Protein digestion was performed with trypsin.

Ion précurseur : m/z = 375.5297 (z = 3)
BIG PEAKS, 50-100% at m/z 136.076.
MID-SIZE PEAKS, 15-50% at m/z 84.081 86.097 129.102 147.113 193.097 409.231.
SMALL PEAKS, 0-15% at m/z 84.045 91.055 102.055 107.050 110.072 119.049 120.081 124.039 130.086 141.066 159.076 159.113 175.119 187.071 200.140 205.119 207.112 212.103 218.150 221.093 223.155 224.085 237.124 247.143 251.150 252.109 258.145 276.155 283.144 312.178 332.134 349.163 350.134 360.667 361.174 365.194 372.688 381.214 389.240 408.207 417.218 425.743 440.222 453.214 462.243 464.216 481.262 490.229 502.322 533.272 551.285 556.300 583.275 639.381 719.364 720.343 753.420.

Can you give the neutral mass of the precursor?
The neutral mass is 1123.567 Da, from (m/z − 1.00728) × 3.

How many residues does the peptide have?
Number of residues: 9.

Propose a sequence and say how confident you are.
1) YKLHSDYAK: high, 99%

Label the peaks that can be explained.
y1 +K 147.113
y2 +A 218.150
y3 +Y 381.214
y5 +SD 583.275
y6 +H 720.343
y6++ 360.667
y7++ +L 417.218
y8++ +K 481.262
b6++ 372.688
y1-H2O 129.102
y1-NH3 130.086
y2-H2O 200.140
y7-H2O++ 408.207
int DYA 350.134
imm(K-NH3) 84.081
imm(L/I) 86.097
imm(H) 110.072
imm(Y) 136.076

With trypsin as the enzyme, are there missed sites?
The chain stayed uncut after K2, which makes 1.